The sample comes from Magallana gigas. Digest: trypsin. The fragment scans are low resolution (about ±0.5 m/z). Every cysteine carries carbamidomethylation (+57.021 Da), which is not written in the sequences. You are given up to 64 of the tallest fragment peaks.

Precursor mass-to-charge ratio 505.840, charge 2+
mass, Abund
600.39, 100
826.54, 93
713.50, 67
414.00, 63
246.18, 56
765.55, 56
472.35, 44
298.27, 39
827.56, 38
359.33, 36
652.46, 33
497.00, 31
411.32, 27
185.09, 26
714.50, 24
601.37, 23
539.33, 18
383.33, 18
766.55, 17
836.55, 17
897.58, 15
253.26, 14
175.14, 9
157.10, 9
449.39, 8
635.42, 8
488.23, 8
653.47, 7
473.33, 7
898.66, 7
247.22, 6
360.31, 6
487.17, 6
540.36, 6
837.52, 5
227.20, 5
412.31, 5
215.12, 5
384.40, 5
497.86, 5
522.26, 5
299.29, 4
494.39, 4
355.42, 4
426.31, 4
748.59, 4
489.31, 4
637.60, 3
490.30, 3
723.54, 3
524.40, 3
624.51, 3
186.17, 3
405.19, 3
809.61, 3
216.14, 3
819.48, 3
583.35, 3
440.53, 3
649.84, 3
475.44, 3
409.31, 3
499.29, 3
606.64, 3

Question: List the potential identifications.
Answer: IALLQLLAR - 99%

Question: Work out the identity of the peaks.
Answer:
175.14  y1
246.18  y2
359.33  y3
472.35  y4
600.39  y5
713.50  y6
826.54  y7
414.00  y7^2
897.58  y8
449.39  y8^2
185.09  b2
298.27  b3
411.32  b4
539.33  b5
652.46  b6
765.55  b7
836.55  b8
583.35  y5-17
809.61  y7-17
522.26  b5-17
635.42  b6-17
748.59  b7-17
819.48  b8-17
383.33  a4
624.51  a6
157.10  a2 or y1-18
497.00  precursor-18^2
360.31  y3 M+1
412.31  b4 M+1
473.33  y4 M+1
540.36  b5 M+1
601.37  y5 M+1
653.47  b6 M+1
714.50  y6 M+1
766.55  b7 M+1
827.56  y7 M+1
837.52  b8 M+1
898.66  y8 M+1

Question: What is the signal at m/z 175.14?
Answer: The m/z 175.14 peak is y1, meaning the last residue (R), charge 1+.

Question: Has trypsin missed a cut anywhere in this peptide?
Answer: Zero missed sites.